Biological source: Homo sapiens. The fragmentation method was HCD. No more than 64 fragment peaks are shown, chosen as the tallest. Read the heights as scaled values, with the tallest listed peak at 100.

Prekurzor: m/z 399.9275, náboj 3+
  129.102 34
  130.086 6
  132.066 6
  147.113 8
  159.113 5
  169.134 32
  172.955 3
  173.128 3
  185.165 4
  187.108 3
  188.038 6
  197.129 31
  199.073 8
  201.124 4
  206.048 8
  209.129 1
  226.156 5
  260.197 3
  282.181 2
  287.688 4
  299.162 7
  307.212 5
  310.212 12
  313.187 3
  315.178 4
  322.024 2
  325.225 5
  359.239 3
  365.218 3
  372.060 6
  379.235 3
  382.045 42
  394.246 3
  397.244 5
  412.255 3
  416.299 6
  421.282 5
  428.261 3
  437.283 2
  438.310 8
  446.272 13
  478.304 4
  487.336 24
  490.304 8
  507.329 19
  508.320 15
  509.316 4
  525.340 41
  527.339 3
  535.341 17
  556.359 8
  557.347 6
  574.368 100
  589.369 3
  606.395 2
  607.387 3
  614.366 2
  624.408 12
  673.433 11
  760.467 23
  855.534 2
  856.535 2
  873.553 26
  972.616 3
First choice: KPVLSVSARKI
Match confidence: 99%
Mods: none
Elemental formula: C54H100N16O14
Theoretical neutral mass: 1196.7605 Da
Precursor mass error: +0.1 ppm
Explained intensity: 70%
Bond coverage: 9 of 10
Protein match: Cyclin-dependent kinase 2-interacting protein (CINP, Q9BW66)
Taxon: Homo sapiens
Observed mass: 1196.761 Da
Fragment ions: 260.20 y2; 416.30 y3; 487.34 y4; 574.37 y5; 287.69 y5++; 673.43 y6; 760.47 y7; 873.55 y8; 437.28 y8++; 972.62 y9; 535.34 y10++; 226.16 b2; 325.23 b3; 438.31 b4; 525.34 b5; 624.41 b6; 556.36 y5-H2O; 557.35 y5-NH3; 855.53 y8-H2O; 856.54 y8-NH3; 478.30 y9-NH3++; 209.13 b2-NH3; 307.21 b3-H2O; 421.28 b4-NH3; 507.33 b5-H2O; 508.32 b5-NH3; 606.40 b6-H2O; 607.39 b6-NH3; 159.11 int SV-CO; 169.13 int PV-CO; 173.13 int LS-CO; 187.11 int SV; 197.13 int PV; 201.12 int LS; 310.21 int PVL; 315.18 int SAR; 397.24 int PVLS